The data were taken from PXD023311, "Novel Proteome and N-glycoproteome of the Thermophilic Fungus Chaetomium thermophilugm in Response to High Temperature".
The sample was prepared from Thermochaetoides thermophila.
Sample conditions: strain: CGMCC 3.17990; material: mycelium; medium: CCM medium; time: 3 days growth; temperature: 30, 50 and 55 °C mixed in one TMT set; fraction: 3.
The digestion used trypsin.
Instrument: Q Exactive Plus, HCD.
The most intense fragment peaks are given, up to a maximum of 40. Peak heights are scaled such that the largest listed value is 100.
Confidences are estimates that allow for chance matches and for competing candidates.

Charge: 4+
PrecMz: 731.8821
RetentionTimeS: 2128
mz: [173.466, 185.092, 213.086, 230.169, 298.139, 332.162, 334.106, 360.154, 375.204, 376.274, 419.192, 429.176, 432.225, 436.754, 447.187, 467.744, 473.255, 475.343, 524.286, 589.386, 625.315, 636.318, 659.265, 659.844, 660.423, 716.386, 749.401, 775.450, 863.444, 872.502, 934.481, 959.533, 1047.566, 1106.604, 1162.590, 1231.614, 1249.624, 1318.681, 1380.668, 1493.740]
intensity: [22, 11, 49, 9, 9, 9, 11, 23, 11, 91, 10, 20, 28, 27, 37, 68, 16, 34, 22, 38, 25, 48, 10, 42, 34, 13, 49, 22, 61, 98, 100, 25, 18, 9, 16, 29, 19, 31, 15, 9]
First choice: [TMT6plex]-QDYLNALDSMIIPDFSPDANVK[TMT6plex] (0.99)
Neutral mass: 2923.499 Da
Order not shown by the fragments: Q1-D2, P13-D14
Identified fragments:
934.481 b6
872.502 y6
376.274 y1
863.444 b5
213.086 internal PD
749.401 b4
636.318 b3
659.844 y10²⁺
589.386 y3
447.187 internal LDSM
475.343 y2
660.423 y4
1318.681 y10
1231.614 b9-H2O
436.754 y6²⁺
959.533 y7
360.154 internal PDF
775.450 y5
1249.624 b9
1047.566 b7
473.255 b2
1162.590 b8
1380.668 b10
716.386 y11²⁺
185.092 internal SP
334.106 internal DSM
659.265 internal PDFSPD
1493.740 b11
332.162 internal SMI
1106.604 y8
230.169 tag ion